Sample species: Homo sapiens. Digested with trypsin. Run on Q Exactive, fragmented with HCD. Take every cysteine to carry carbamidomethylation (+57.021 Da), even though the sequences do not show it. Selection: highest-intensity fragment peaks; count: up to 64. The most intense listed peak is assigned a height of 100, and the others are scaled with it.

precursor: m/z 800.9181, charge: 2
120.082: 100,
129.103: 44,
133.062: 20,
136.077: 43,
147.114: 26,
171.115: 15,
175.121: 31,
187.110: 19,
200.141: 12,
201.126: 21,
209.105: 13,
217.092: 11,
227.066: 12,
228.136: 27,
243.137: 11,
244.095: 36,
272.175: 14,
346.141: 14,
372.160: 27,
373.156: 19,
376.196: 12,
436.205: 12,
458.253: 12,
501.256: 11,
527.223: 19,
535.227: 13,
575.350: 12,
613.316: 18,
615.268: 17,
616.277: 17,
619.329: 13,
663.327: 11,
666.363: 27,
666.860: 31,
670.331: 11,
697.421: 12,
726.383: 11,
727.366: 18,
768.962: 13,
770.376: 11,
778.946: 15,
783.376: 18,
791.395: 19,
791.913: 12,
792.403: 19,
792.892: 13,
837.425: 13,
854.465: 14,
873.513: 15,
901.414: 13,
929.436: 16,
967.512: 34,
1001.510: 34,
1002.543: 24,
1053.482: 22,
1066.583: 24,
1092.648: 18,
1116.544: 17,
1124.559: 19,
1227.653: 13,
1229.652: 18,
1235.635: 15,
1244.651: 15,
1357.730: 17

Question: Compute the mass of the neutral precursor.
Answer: 1599.822 Da, calculated as (m/z − 1.00728) × 2.

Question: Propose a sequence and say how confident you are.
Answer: {"DQQYVIQLTSMFK": "confident, 99%"}

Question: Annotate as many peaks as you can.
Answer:
147.114	y1+
726.383	y6+
967.512	y8+
1066.583	y9+
1229.652	y10+
1357.730	y11+
244.095	b2+
129.103	y1-H2O+
837.425	y7-NH3+
227.066	b2-NH3+
616.277	b5-H2O+
791.913	precursor-H2O++
792.403	precursor-NH3++
120.082	imm F
136.077	imm Y

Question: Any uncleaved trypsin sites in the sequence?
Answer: No site was missed.

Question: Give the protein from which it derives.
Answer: Fanconi anemia group I protein (FANCI, Q9NVI1), residues 170 to 182.

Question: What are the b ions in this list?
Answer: b2.

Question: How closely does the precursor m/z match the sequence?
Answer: The calculated m/z is 800.9056, so the error is +15.6 ppm.